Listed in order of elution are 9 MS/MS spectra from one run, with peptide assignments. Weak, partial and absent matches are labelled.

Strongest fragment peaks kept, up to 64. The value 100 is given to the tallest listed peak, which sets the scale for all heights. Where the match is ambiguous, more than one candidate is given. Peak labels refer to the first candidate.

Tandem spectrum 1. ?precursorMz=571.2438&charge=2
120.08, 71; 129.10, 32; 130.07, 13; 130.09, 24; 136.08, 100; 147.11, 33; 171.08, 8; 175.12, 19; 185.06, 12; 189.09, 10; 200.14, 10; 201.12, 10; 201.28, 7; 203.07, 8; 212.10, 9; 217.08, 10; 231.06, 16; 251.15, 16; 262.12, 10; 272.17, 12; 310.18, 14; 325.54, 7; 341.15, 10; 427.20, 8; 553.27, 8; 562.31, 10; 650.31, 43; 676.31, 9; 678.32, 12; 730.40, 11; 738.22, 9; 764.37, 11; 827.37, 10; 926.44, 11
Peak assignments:
m/z 147.11: y(1) +K
m/z 310.18: y(2) +Y
m/z 553.27: y(4) +NE
m/z 650.31: y(5) +P
m/z 764.37: y(6) +N
m/z 231.06: b(2) +DD
m/z 129.10: y(1)-H2O
m/z 130.09: y(1)-NH3
m/z 203.07: a(2)
m/z 212.10: internal NP
m/z 262.12: internal FN
m/z 341.15: internal PNE
m/z 120.08: Imm-F
m/z 136.08: Imm-Y
Candidate peptides:
#1 DDFNPNEYK - 99%
Chemical formula: C50H68N12O19 | Calculated mass: 1140.4724 Da | Cleavages seen: 6 of 8 | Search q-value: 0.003

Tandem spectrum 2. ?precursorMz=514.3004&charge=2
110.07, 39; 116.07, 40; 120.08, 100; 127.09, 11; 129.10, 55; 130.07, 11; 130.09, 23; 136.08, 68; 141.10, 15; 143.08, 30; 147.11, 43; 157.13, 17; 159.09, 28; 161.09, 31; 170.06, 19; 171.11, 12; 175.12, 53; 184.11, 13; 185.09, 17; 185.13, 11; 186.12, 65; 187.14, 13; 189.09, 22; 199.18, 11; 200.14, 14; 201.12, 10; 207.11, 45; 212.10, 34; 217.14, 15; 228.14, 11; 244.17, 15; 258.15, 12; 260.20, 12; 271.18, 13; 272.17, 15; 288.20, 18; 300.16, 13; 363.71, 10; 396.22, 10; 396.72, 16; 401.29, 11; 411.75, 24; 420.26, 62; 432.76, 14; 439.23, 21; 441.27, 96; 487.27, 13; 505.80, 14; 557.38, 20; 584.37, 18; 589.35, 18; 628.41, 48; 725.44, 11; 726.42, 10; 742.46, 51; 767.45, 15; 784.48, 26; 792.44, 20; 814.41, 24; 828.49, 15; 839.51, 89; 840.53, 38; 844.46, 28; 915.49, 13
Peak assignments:
m/z 175.12: y(1) +R
m/z 288.20: y(2) +I
m/z 401.29: y(3) +I
m/z 628.41: y(5) +LN
m/z 742.46: y(6) +N
m/z 839.51: y(7) +P
m/z 420.26: y(7)²⁺
m/z 189.09: b(2) +ST
m/z 271.18: y(2)-NH3
m/z 725.44: y(6)-NH3
m/z 411.75: y(7)-NH3²⁺
m/z 161.09: a(2)
m/z 258.15: a(3)
m/z 439.23: internal PNLN
Candidate peptides:
#1 STPNLNIIR - 99%
Chemical formula: C44H78N14O14 | Calculated mass: 1026.5822 Da | Cleavages seen: 6 of 8 | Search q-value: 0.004

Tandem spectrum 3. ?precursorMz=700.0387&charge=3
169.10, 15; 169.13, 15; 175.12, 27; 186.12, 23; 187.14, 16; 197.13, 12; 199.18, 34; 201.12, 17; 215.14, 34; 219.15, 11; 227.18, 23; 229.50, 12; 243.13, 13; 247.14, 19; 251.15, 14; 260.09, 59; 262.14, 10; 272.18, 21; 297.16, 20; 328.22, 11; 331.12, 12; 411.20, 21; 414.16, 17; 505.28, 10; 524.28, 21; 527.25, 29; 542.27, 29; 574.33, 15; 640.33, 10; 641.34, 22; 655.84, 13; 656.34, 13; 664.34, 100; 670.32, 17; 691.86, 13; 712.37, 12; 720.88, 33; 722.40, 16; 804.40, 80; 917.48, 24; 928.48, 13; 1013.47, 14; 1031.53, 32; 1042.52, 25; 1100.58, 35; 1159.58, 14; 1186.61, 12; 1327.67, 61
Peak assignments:
m/z 175.12: y(1) +R
m/z 542.27: y(4) +ETH
m/z 641.34: y(5) +V
m/z 804.40: y(6) +Y
m/z 917.48: y(7) +I
m/z 1031.53: y(8) +N
m/z 1159.58: y(9) +Q
m/z 1327.67: y(11) +PA
m/z 664.34: y(11)²⁺
m/z 720.88: y(12)²⁺ +L
m/z 260.09: b(3) +SGD
m/z 331.12: b(4) +A
m/z 712.37: y(12)-NH3²⁺
m/z 414.16: b(5)-H2O
m/z 527.25: b(6)-H2O
m/z 640.33: b(7)-H2O
m/z 169.10: internal PA
m/z 187.14: internal TL-CO
m/z 197.13: internal TL-H2O
m/z 199.18: internal LI-CO
m/z 215.14: internal TL
m/z 227.18: internal LI
m/z 297.16: internal PAQ
m/z 328.22: internal TLI
m/z 411.20: internal PAQN
m/z 524.28: internal PAQNI
Candidate peptides:
#1 SGDATLILPAQNIYVETHR - 99%
Chemical formula: C92H148N26O30 | Calculated mass: 2097.0855 Da | Cleavages seen: 11 of 18 | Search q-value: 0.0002

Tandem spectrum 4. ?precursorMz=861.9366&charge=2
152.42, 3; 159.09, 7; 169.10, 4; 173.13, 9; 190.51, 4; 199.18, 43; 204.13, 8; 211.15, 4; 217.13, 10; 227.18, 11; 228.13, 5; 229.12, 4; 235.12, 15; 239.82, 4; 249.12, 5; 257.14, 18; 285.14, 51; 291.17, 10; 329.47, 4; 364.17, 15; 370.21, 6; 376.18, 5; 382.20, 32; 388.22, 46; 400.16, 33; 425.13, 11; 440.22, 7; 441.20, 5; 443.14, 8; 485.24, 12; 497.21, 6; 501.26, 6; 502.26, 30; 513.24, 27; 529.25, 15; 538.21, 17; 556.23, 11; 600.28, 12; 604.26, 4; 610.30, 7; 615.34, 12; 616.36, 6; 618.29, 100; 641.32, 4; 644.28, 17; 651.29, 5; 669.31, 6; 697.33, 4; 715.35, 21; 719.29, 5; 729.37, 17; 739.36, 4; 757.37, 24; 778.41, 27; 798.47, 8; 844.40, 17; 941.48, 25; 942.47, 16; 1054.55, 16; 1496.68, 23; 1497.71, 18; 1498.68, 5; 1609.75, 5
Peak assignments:
m/z 204.13: y(2) +GK
m/z 291.17: y(3) +S
m/z 388.22: y(4) +P
m/z 502.26: y(5) +N
m/z 615.34: y(6) +L
m/z 778.41: y(7) +Y
m/z 941.48: y(8) +Y
m/z 1054.55: y(9) +L
m/z 1496.68: y(13)
m/z 1609.75: y(14) +L
m/z 227.18: b(2) +LL
m/z 669.31: b(6)
m/z 370.21: y(4)-H2O
m/z 485.24: y(5)-NH3
m/z 651.29: b(6)-H2O
m/z 199.18: a(2)
m/z 641.32: a(6)
m/z 440.22: internal LYY
m/z 441.20: internal N[Ammonia-loss]ETL
m/z 443.14: internal DN[Ammonia-loss]ET
Candidate peptides:
#1 LLDN[Ammonia-loss]ETLYYLNPSGK - 70%
#2 something else - 30%

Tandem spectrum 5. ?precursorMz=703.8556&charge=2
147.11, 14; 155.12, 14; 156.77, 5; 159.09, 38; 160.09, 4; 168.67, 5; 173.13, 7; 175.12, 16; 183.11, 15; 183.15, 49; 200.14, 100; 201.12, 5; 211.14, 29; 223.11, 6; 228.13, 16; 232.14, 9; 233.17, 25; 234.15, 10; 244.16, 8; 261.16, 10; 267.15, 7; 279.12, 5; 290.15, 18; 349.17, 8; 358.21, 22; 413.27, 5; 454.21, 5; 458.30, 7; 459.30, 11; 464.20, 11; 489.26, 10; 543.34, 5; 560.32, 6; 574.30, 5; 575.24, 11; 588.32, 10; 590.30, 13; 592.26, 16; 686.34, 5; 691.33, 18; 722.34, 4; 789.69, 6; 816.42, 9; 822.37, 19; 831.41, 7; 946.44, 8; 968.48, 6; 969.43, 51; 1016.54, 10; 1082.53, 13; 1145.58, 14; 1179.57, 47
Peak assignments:
m/z 147.11: y(1) +K
m/z 234.15: y(2) +S
m/z 349.17: y(3) +D
m/z 464.20: y(4) +N[Deamidated]
m/z 592.26: y(5) +Q
m/z 691.33: y(6) +V
m/z 822.37: y(7) +M
m/z 969.43: y(8) +F
m/z 1082.53: y(9) +L
m/z 1179.57: y(10) +P
m/z 590.30: y(10)²⁺
m/z 228.13: b(2) +NI
m/z 575.24: y(5)-NH3
m/z 200.14: a(2)
m/z 183.15: internal IP-CO
m/z 211.14: internal IP
m/z 233.17: internal LF-CO
m/z 261.16: internal LF
m/z 279.12: internal FM
m/z 358.21: internal PLF
m/z 489.26: internal PLFM
m/z 588.32: internal PLFMV
Candidate peptides:
#1 NIPLFMVQN[Deamidated]DSK - 98%
Chemical formula: C62H99N15O20S | Calculated mass: 1405.6912 Da | Cleavages seen: 10 of 11 | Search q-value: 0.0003

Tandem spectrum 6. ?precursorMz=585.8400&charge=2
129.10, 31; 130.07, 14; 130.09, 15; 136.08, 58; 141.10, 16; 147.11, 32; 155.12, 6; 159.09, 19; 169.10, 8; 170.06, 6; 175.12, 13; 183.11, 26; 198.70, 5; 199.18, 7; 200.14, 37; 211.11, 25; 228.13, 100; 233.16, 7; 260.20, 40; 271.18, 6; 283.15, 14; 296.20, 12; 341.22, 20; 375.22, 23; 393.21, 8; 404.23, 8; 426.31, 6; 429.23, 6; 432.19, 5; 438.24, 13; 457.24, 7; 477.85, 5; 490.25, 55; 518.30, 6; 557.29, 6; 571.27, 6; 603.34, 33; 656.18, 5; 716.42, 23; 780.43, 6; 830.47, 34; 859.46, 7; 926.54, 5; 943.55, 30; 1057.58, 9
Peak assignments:
m/z 147.11: y(1) +K
m/z 260.20: y(2) +L
m/z 375.22: y(3) +D
m/z 490.25: y(4) +N[Deamidated]
m/z 603.34: y(5) +L
m/z 716.42: y(6) +L
m/z 830.47: y(7) +N
m/z 943.55: y(8) +L
m/z 1057.58: y(9) +N
m/z 228.13: b(2) +LN
m/z 341.22: b(3) +L
m/z 129.10: y(1)-H2O
m/z 130.09: y(1)-NH3
m/z 211.11: b(2)-NH3
m/z 438.24: b(4)-NH3
m/z 200.14: a(2)
Candidate peptides:
#1 LNLNLLN[Deamidated]DLK - 99%
Chemical formula: C52H91N13O17 | Calculated mass: 1169.6656 Da | Cleavages seen: 9 of 9 | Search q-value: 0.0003

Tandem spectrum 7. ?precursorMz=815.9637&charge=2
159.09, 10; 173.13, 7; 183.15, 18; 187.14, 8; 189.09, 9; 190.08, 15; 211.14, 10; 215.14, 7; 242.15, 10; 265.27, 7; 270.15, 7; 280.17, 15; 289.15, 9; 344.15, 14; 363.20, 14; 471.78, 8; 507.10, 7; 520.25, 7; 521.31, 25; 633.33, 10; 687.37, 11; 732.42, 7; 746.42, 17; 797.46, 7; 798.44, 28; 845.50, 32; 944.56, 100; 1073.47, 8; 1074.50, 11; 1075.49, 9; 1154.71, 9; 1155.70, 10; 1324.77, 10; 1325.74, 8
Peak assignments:
m/z 190.08: y(2) +GN
m/z 289.15: y(3) +V
m/z 687.37: y(7)
m/z 520.25: b(5)
m/z 633.33: b(6) +L
m/z 746.42: b(7) +I
m/z 845.50: b(8) +V
m/z 944.56: b(9) +V
m/z 521.31: b(10)²⁺ +P
m/z 1154.71: b(11) +L
m/z 1324.77: b(13)-H2O
m/z 183.15: internal PL-CO
m/z 189.09: internal ST
m/z 211.14: internal PL
Candidate peptides:
#1 IDGPHLIVVPLSTVGN - 99%
Chemical formula: C74H123N19O22 | Calculated mass: 1629.9090 Da | Cleavages seen: 9 of 15 | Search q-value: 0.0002

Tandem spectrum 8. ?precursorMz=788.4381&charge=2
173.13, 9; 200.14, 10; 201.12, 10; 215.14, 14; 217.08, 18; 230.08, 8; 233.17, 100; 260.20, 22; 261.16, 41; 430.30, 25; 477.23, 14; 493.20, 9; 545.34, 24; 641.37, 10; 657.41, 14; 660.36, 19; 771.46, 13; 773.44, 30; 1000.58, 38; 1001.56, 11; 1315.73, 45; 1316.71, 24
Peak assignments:
m/z 260.20: y(2) +IK
m/z 430.30: y(4) +GI
m/z 545.34: y(5) +N[Deamidated]
m/z 660.36: y(6) +D
m/z 773.44: y(7) +L
m/z 1000.58: y(9) +NI
m/z 1315.73: y(12) +TDV
m/z 261.16: b(2) +FI
m/z 477.23: b(4) +TD
m/z 233.17: a(2)
m/z 215.14: internal IT
m/z 217.08: internal TD
Candidate peptides:
#1 FITDVNILDN[Deamidated]GIIK - 99%
Chemical formula: C72H118N16O23 | Calculated mass: 1574.8556 Da | Cleavages seen: 8 of 13 | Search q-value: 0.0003

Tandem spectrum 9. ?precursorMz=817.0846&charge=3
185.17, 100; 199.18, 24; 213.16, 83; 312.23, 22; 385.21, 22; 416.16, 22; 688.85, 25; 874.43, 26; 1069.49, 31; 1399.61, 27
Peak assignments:
m/z 416.16: y(3) +HEM
m/z 1399.61: y(11)
m/z 1069.49: y(18)²⁺
m/z 213.16: b(2) +VL
m/z 312.23: b(3) +V
m/z 185.17: a(2)
m/z 385.21: internal VLDG
Candidate peptides:
#1 VLVLDGVIQLTEKDEFAYHEM - 60%
#2 something else - 40%

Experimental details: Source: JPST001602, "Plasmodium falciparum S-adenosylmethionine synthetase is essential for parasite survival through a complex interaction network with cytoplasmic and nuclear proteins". Sample conditions: organism: Plasmodium falciparum; strain: NF54; extract: streptavidin pull-down of biotinylated proteins; method: nanoLC-MS/MS Orbitrap Exploris 480 DDA positive mode. Proteolytic enzyme: trypsin. Precursor fragmentation: HCD.